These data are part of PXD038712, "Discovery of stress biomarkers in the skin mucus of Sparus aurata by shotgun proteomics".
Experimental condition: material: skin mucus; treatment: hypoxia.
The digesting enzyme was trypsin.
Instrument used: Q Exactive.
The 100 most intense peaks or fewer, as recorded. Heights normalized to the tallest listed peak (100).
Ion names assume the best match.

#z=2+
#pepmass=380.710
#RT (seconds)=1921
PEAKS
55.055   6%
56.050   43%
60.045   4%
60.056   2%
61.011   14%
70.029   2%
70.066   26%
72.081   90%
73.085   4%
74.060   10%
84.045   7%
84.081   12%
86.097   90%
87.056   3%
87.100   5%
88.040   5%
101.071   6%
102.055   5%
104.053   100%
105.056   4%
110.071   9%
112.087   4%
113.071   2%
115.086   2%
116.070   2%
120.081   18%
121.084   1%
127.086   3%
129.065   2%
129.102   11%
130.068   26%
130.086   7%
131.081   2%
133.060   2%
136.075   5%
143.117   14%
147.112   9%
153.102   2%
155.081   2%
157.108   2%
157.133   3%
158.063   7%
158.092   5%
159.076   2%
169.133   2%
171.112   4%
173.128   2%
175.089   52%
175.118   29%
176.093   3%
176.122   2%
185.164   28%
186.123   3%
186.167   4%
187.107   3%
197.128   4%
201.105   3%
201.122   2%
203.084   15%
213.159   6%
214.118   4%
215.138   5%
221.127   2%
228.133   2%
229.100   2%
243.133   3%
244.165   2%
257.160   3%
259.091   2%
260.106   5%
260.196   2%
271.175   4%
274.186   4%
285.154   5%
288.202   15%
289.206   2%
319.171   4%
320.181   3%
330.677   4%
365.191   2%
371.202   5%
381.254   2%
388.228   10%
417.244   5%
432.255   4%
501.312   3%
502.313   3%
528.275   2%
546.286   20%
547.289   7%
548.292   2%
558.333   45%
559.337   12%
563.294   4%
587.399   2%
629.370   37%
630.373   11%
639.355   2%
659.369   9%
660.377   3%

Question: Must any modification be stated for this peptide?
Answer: The answer is no.

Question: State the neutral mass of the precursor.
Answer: Neutral mass = 2 × (m/z − 1.00728) = 759.405 Da.

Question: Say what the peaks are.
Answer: 72.081 (immonium V), 73.085 (immonium V iso1), 86.097 (immonium L/I), 87.056 (immonium N), 87.100 (immonium L/I iso1), 101.071 (int AG-CO), 104.053 (immonium M), 105.056 (immonium M iso1), 112.087 (immonium R-NH3), 129.065 (int AG), 143.117 (int GI-CO), 157.108 (y1-H2O), 158.092 (y1-NH3), 171.112 (int GI), 175.089 (a2), 175.118 (y1), 176.093 (a2 iso1), 176.122 (y1 iso1), 186.123 (int NV-CO), 203.084 (b2), 214.118 (int NV), 228.133 (int IN), 257.160 (y2-NH3), 260.106 (b3), 274.186 (y2), 285.154 (int GIN), 371.202 (y3-NH3), 388.228 (y3), 501.312 (y4), 558.333 (y5), 559.337 (y5 iso1), 629.370 (y6), 630.373 (y6 iso1)

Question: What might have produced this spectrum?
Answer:
  MAGINVR 0.99

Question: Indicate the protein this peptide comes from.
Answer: T-complex protein 1 subunit delta (CCT4, A0A671TEU4), residues 492 to 498.